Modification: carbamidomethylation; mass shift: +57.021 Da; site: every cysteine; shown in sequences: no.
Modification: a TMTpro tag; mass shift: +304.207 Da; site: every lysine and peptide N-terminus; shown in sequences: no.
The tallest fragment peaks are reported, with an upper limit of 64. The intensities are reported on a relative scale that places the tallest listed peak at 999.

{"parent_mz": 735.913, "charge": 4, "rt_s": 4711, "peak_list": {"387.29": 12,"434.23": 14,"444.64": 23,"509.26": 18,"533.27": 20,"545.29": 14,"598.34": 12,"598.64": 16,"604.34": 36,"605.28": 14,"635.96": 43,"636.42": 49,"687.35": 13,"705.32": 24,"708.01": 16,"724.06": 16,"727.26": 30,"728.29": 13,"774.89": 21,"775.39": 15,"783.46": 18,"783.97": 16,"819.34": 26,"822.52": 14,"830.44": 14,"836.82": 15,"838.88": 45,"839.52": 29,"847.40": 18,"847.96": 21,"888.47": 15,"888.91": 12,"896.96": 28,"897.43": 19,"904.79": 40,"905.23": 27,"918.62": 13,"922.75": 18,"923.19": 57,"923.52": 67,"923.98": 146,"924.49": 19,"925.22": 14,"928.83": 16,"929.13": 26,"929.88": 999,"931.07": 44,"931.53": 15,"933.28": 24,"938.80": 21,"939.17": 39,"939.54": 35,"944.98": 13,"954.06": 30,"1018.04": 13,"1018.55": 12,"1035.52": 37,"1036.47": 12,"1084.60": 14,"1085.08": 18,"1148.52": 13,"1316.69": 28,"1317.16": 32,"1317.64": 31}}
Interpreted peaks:
ion	m/z
y13++	896.96
b2	533.27
b3	604.34
b4	705.32
b5	819.34
b7	1035.52
b3 iso1	605.28
b7 iso1	1036.47
Proposed peptides:
- EVATNSELVQSGKSEISELRR - 0.99
Theoretical neutral mass: 2939.6173 Da; Bonds covered: 6 of 20; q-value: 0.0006; Stretches of unproven order: E1-V2, S6-E7, V9-R21

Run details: The biological source of the sample is Macaca mulatta. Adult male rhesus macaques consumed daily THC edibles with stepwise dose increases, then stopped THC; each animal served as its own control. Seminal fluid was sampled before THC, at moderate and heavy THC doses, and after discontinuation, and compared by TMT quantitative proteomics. Sample conditions: run type: fraction series; material: seminal fluid; mixed conditions: pre-THC, moderate THC, heavy THC and post-discontinuation samples plus pooled reference. enzyme=trypsin. Which instrument? Orbitrap Fusion. Fragments were measured at unit resolution, so match them within 0.5 m/z.